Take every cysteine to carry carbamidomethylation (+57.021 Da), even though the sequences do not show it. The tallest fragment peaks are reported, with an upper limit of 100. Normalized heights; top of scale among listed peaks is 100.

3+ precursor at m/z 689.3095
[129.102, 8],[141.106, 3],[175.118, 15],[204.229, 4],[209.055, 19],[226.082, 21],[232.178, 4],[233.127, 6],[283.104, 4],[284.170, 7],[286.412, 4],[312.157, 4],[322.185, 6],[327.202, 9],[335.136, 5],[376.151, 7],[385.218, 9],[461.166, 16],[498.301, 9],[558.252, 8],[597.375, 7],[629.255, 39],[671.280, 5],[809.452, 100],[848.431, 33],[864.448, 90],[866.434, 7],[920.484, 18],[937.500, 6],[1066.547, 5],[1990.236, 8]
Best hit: (-17.03)-QNGPSEM(+15.99)EQEQPDVITHK
Confidence: 0.99
Other candidates: none close
Molecular formula: C85H132N24O34S
Share of listed intensity explained: 48%
Source protein: Vacuolar protein sorting-associated protein 26 (LOC113505141, A0A7E5WTK7)
Taxon: Trichoplusia ni
Stretches of unproven order: Q1-N2, P4-Q9, P12-D13, H17-K18
Fragment annotation: 129.10 [y1-H2O]; 209.06 [b2-NH3]; 226.08 [b2]; 283.10 [b3]; 284.17 [y2]; 312.16 [internal PDV]; 385.22 [y3]; 461.17 [internal PSEM(+15.99)]; 498.30 [y4]; 597.38 [y5]; 809.45 [y7]; 920.48 [y8-NH3]; 937.50 [y8]; 1066.55 [y9]

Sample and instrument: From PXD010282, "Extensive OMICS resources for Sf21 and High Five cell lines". The study's record names Spodoptera frugiperda and Trichoplusia ni. Sample details: strain: High Five; material: cells; extract: tryptic peptides, high pH reversed-phase prefractionated; method: MaxQuant Andromeda peak list, HCD FTMS. The peptides result from digestion with trypsin. Fragment m/z values are singly charged equivalents where a charge could be assigned, and as recorded otherwise.